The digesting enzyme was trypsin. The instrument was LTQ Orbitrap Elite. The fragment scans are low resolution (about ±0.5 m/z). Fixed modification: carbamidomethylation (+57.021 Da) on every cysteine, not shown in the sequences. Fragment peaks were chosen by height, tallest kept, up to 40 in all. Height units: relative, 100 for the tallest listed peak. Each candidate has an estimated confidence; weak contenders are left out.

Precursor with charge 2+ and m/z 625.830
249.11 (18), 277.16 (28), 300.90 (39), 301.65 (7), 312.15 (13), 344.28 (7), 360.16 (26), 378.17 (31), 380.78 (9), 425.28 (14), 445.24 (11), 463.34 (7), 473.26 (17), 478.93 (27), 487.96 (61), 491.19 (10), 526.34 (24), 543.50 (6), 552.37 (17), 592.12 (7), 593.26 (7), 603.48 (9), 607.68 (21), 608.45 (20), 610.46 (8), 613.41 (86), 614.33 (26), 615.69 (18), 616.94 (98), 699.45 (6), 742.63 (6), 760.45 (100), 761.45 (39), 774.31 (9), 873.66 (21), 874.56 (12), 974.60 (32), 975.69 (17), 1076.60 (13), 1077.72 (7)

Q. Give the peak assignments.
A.
760.45 y(6)
616.94 precursor-H2O++
613.41 y(5)
487.96 y(8)++
761.45 y(6) isotope
974.60 y(8)
378.17 b(3)
277.16 b(2)
478.93 y(8)-H2O++
614.33 y(5) isotope
360.16 b(3)-H2O
526.34 y(4)
873.66 y(7)
249.11 a(2)
975.69 y(8) isotope
552.37 y(9)++
473.26 b(4)-H2O
425.28 y(3)
312.15 y(2)
1076.60 b(9)
874.56 y(7) isotope
491.19 b(4)
380.78 y(6)++
463.34 a(4)
1077.72 b(9) isotope
543.50 y(9)-H2O++
742.63 y(6)-H2O

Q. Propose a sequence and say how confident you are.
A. FETLFSTLHR (99%)